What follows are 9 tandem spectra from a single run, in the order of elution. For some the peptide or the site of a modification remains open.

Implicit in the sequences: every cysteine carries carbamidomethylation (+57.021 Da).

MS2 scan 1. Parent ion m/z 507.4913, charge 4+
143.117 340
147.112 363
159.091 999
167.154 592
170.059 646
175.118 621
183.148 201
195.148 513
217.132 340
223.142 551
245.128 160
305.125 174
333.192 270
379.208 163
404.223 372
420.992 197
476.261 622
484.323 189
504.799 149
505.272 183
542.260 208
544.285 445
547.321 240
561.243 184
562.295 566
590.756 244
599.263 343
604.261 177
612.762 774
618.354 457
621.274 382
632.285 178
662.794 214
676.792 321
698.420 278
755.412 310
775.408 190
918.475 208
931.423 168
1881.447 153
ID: TTTHSAPFTLEQIGTGTAR + a calcium ion in place of two protons (+37.947 Da) (site open), tentative, 40%
Annotation:
| m/z | ion |
|---|---|
| 612.762 | b11(2+) |
| 175.118 | y1 |
| 562.295 | y6 |
| 544.285 | y6-H2O |
| 404.223 | y4 |
| 676.792 | b12(2+) |
| 542.260 | y10(2+) |
| 505.272 | y5 |

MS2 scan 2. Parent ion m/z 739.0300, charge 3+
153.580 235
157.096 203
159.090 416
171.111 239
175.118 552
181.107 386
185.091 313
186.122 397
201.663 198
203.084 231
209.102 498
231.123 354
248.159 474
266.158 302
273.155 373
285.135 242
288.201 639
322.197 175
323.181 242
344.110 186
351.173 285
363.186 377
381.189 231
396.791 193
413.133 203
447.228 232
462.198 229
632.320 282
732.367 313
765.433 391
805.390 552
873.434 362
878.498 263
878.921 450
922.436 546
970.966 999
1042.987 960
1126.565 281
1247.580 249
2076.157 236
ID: KGSPSFGAWYGTELSAENRR with an M+2 precursor, fairly confident, 90%
Annotation:
| m/z | ion |
|---|---|
| 970.966 | y17(2+) |
| 1042.987 | y19(2+) |
| 805.390 | y14(2+) |
| 175.118 | y1 |
| 922.436 | y16(2+) |
| 878.921 | y15(2+) |
| 159.090 | Imm-W |
| 186.122 | b2 |
| 273.155 | b3 |
| 185.091 | internal-SP |
| 732.367 | b8 |
| 323.181 | y5(2+) |
| 157.096 | internal-SP-CO |

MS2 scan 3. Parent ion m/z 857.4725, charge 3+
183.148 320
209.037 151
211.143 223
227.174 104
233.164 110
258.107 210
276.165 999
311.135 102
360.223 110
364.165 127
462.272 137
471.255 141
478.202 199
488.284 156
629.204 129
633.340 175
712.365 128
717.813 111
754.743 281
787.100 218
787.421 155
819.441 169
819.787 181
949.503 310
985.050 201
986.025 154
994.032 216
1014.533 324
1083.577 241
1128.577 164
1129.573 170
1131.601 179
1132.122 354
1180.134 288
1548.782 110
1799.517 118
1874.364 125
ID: IPPPPVAPPGTVLPPAPRPPETDTR with an M+1 precursor, tentative, 60%
Annotation:
| m/z | ion |
|---|---|
| 276.165 | y2 |
| 183.148 | a2 |
| 949.503 | y18(2+) |
| 1180.134 | y23(2+) |
| 754.743 | y22(3+) |
| 211.143 | b2 |
| 1131.601 | y22(2+) |
| 819.441 | y24(3+) |
| 488.284 | internal-PPPPV |

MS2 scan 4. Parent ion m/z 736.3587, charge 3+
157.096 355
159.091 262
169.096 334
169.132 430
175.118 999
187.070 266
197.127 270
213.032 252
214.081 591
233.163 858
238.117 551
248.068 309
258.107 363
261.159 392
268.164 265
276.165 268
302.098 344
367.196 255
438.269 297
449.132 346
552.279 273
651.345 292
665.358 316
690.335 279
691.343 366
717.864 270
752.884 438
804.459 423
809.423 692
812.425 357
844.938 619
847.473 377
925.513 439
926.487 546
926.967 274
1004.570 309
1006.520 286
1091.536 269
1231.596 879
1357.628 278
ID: IFLM[Oxidation]NNVHEDEPVVFETR with an M+2 precursor, fairly confident, 90%
Annotation:
| m/z | ion |
|---|---|
| 175.118 | y1 |
| 233.163 | a2 |
| 261.159 | b2 |
| 847.473 | y7 |
| 651.345 | y5 |
| 1357.628 | y11 |
| 552.279 | y4 |
| 1091.536 | y9 |
| 276.165 | y2 |
| 367.196 | y6-NH3(2+) |

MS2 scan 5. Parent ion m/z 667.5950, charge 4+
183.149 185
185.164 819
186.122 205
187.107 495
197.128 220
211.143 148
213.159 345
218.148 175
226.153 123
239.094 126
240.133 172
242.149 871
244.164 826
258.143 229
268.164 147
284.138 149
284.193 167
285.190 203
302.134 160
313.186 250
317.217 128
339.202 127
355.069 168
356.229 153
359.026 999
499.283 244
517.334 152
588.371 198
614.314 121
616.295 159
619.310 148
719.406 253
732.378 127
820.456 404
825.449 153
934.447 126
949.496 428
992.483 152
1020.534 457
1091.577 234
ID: VIAVSVDPLDSHKGW[Oxidation]ISDINETQK, doubtful, 30%
Annotation:
| m/z | ion |
|---|---|
| 185.164 | a2 |
| 213.159 | b2 |
| 258.143 | y2-NH3 |
| 284.193 | b3 |
| 302.134 | internal-SVD |
| 616.295 | y10-H2O(2+) |
| 992.483 | y17(2+) |
| 619.310 | y5 |
| 732.378 | y6 |
| 934.447 | y8 |

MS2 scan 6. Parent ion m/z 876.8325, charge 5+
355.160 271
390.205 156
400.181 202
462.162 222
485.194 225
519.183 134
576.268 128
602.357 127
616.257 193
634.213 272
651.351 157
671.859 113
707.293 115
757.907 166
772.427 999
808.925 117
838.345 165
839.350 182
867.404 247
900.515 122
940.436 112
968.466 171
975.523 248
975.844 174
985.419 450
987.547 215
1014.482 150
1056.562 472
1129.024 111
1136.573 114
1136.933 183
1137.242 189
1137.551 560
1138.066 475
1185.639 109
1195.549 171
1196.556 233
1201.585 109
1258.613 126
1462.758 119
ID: SELGNDPQEPNASDPVVLLKPMDEWTTAGTKPELDDAIRK with an M+3 precursor, doubtful, 35%; alternatively SELGNDPQEPN[Deamidated]ASDPVVLLKPMDEWTTAGTKPELDDAIRK with an M+2 precursor, doubtful, 15%
A deamidated peptide is hard to tell from a heavier isotope of the unmodified one.
Annotation (best match):
| m/z | ion |
|---|---|
| 1137.551 | y20(2+) |
| 1056.562 | y9 |
| 355.160 | internal-PQE |
| 485.194 | internal-PNASD |
| 400.181 | internal-LGND |
| 616.257 | b6 |
| 757.907 | y14(2+) |
| 1014.482 | y18-H2O(2+) |
| 602.357 | y5 |
| 1136.573 | y31(3+) |
| 671.859 | y12(2+) |
| 1129.024 | y20-NH3(2+) |
| 1201.585 | y21(2+) |

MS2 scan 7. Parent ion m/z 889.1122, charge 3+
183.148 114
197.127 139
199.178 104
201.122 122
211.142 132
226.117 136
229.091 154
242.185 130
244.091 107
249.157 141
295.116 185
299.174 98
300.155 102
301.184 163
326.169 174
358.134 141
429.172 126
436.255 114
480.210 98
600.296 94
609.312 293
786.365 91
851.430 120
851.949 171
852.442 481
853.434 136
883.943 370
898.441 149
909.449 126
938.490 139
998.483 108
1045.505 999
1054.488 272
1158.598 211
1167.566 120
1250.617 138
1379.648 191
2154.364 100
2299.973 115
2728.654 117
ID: IKNNEAIDPLIEM[Oxidation]LSDKDWFTR with an M+1 precursor, fairly confident, 85%
Annotation:
| m/z | ion |
|---|---|
| 852.442 | y6 |
| 883.943 | y14(2+) |
| 609.312 | y4 |
| 1054.488 | y8 |
| 1379.648 | y11-CH4SO |
| 326.169 | internal-IDP |
| 898.441 | b16-NH3(2+) |
| 358.134 | internal-NNE |
| 242.185 | b2 |
| 429.172 | internal-NNEA |
| 1167.566 | y9 |
| 300.155 | b5(2+) |

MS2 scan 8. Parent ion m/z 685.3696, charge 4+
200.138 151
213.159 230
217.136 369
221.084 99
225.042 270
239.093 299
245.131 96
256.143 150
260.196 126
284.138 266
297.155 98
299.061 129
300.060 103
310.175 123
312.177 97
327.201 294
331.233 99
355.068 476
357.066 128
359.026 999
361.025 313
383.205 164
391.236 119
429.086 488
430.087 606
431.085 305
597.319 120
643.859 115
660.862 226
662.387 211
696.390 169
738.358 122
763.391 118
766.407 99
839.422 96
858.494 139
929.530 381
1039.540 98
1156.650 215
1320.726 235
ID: TPPSLTPAQAPWVAPLAEVEKLEHR with an M+1 precursor, tentative, 60%
Annotation:
| m/z | ion |
|---|---|
| 1320.726 | y11 |
| 660.862 | y11(2+) |
| 696.390 | y12(2+) |
| 597.319 | b6 |
| 1039.540 | y8 |
| 312.177 | y2 |

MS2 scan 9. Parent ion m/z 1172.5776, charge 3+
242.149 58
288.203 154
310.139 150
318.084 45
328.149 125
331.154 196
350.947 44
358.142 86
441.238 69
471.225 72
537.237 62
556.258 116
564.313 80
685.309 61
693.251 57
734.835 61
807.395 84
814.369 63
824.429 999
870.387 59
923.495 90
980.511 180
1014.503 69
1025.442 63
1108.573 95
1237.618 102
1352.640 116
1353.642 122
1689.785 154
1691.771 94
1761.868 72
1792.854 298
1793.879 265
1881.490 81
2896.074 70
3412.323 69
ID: FSDGAIVGYDPMELLLPTEIDEQGVPYFEIR with an M+2 precursor, fairly confident, 90%
Annotation:
| m/z | ion |
|---|---|
| 824.429 | y6 |
| 1792.854 | y15 |
| 980.511 | y8 |
| 288.203 | y2 |
| 310.139 | internal-PTE-H2O |
| 328.149 | internal-PTE |
| 1353.642 | y11 iso1 |
| 556.258 | internal-PTEID |
| 1352.640 | y11 |
| 1237.618 | y10 |
| 1108.573 | y9 |
| 923.495 | y7 |
| 358.142 | internal-PME |
| 807.395 | y6-NH3 |
| 564.313 | y4 |
| 471.225 | internal-PMEL |
| 1025.442 | b10 |
| 242.149 | internal-GAI |

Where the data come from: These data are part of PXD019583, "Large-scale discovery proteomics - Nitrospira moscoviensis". Species of origin: Nitrospira moscoviensis. Sample conditions: run type: fraction series; strain: M-1; genome: NZ_CP011801.1; material: cells; medium: NOB mineral salts medium with nitrite; setting: membrane bioreactor, steady state; extract: soluble protein fraction, high pH reversed-phase fractionated; fraction: high pH fraction 6. Protease used: trypsin. The measurements were made on Q Exactive.